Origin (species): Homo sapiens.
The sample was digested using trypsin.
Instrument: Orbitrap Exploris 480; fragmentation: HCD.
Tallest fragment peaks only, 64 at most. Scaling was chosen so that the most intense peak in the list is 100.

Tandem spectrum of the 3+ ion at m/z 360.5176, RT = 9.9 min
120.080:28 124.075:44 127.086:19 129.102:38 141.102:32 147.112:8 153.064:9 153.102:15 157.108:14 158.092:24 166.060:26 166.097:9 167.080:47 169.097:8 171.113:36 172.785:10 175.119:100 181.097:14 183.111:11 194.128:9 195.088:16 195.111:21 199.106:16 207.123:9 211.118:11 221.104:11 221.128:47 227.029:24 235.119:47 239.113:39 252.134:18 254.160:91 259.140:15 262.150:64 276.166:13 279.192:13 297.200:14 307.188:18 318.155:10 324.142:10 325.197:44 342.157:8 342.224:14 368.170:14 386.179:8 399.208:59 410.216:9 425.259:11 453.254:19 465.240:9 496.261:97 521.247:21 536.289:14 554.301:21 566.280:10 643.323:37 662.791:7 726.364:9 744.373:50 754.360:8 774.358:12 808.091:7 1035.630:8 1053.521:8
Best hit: TPHTFPHSR, very high, 99%
Molecular formula: C48H70N16O13 | Monoisotopic mass: 1078.5308 Da | Precursor mass error: +0.1 ppm | Explained intensity: 38% | Cleavages seen: 7 of 8
Peak identities: 175.119 y1+ +R; 262.150 y2+ +S; 399.208 y3+ +H; 496.261 y4+ +P; 643.323 y5+ +F; 744.373 y6+ +T; 199.106 b2+ +TP; 157.108 y1-H2O+; 158.092 y1-NH3+; 726.364 y6-H2O+; 181.097 b2-H2O+; 318.155 b3-H2O+; 171.113 a2+; 368.170 internal-HTF-H2O; 386.179 internal-HTF; 120.080 immonium F